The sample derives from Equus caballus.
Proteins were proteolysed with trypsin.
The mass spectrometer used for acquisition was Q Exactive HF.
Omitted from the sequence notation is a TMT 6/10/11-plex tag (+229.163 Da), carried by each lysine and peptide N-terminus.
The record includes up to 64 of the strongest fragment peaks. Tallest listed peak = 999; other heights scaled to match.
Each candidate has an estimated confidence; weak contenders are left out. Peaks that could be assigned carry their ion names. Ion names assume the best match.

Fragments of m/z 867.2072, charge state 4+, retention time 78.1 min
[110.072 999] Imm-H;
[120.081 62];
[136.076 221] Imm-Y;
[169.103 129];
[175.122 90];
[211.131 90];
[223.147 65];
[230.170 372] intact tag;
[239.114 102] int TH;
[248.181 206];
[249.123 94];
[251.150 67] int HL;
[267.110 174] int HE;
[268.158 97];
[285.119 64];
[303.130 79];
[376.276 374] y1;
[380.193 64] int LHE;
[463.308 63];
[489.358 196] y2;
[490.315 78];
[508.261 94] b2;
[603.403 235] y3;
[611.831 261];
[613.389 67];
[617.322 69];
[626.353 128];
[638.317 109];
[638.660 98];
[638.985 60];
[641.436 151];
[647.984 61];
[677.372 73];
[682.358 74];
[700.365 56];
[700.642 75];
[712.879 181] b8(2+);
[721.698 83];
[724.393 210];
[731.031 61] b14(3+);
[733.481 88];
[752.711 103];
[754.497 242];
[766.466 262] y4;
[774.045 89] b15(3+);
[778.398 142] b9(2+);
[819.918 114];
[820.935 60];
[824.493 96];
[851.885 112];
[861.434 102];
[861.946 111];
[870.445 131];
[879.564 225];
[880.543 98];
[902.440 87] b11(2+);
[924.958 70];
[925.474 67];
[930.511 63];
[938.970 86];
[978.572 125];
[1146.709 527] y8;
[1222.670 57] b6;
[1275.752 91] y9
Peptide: YDKIEDMAMM[+15.9949]THLHEPAVLYNLK (high) / YDKIEDMAM[+15.9949]MTHLHEPAVLYNLK (very low)
Modified residues: oxidation on M10
Backbone bonds with an ion: 11 of 22
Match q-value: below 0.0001
Precursor neutral mass: 3464.800 Da